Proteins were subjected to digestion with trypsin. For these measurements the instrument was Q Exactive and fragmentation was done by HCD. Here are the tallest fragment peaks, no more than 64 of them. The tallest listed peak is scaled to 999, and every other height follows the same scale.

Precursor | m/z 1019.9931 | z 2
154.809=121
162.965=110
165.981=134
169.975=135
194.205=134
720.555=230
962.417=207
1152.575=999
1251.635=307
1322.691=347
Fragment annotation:
1152.575 → y10
1251.635 → y11 +V
1322.691 → y12 +A
Best match: VTEEEEAVGLDLAQHNER
Est. probability: 60%
Other candidates: anything else - 40%
Observed mass: 2037.972 Da